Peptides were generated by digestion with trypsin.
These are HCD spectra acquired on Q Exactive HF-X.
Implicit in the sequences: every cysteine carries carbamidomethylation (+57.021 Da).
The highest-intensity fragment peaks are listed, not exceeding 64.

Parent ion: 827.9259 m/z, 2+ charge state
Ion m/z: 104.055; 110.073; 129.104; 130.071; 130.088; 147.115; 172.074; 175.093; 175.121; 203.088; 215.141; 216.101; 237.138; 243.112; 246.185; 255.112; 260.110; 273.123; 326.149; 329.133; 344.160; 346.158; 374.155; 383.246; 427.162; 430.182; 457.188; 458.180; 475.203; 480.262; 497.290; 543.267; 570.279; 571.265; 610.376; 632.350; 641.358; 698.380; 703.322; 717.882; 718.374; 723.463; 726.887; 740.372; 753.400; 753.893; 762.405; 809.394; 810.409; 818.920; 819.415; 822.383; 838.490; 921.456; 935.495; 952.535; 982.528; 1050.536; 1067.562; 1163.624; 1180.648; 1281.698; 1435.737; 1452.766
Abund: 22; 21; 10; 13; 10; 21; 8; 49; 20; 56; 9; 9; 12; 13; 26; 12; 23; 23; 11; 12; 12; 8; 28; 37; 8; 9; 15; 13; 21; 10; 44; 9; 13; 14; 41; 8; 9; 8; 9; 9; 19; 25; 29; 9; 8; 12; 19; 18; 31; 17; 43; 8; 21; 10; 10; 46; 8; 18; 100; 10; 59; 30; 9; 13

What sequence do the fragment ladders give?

Precursor m/z 827.9259 at 2+ works out to 1653.837 Da neutral mass.

Stepping through the y ions from the C-terminus, beginning from water plus a proton (19.018):
y1 147.115: +128.097 = K
y2 246.185: +99.070 = V
y3 383.246: +137.061 = H
y4 497.290: +114.044 = N
y5 610.376: +113.086 = L/I
y6 723.463: +113.087 = L/I
y7 838.490: +115.027 = D
y8 952.535: +114.045 = N
y9 1067.562: +115.027 = D
y10 1180.648: +113.086 = L/I
y11 1281.698: +101.050 = T
y13 1452.766: +171.068 = perhaps G + N (order unknown)
Going from the last y ion to the whole peptide (MH+): 202.08 = perhaps A + M, or D + S, or T + T (order unknown)

Series: b; read from: N-terminus; start: a proton (1.007):
b2 203.088: +202.081 = perhaps A + M, or T + T (order unknown)
b3 260.110: +57.022 = G
b4 374.155: +114.045 = N
b5 475.203: +101.048 = T
b7 703.322: +228.119 = perhaps D + L/I, or E + V (order unknown)

Result: <gap 202.081>GNTLDNDLLNHVK, incomplete where a mass is shown. Mass does not tell L from I, so L stands for either.

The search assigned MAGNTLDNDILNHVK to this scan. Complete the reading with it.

The gap of 202.081 is MA, calculated 202.078.
Peptide mass: 1653.814 Da (calculated).

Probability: 99%
Assigned peaks:
- 104.055: imm M
- 110.073: imm H
- 129.104: y1-H2O
- 130.088: y1-NH3
- 147.115: y1
- 172.074: int(GN)
- 175.093: a2
- 203.088: b2
- 215.141: int(TL)
- 216.101: int(NT)
- 237.138: int(HV)
- 243.112: int(AGN)
- 246.185: y2
- 255.112: int(GNT-H2O)
- 260.110: b3
- 273.123: int(GNT)
- 344.160: int(AGNT)
- 346.158: a4
- 374.155: b4
- 383.246: y3
- 458.180: b5-NH3
- 475.203: b5
- 480.262: y4-NH3
- 497.290: y4
- 570.279: b6-H2O
- 571.265: b6-NH3
- 610.376: y5
- 632.350: y11-H2O²⁺
- 641.358: y11²⁺
- 698.380: y12²⁺
- 703.322: b7
- 717.882: y13-H2O²⁺
- 718.374: y13-NH3²⁺
- 723.463: y6
- 726.887: y13²⁺
- 753.400: y14-H2O²⁺
- 753.893: y14-NH3²⁺
- 762.405: y14²⁺
- 818.920: parent-H2O²⁺
- 819.415: parent-NH3²⁺
- 838.490: y7
- 952.535: y8
- 1050.536: y9-NH3
- 1067.562: y9
- 1163.624: y10-NH3
- 1180.648: y10
- 1281.698: y11
- 1435.737: y13-NH3
- 1452.766: y13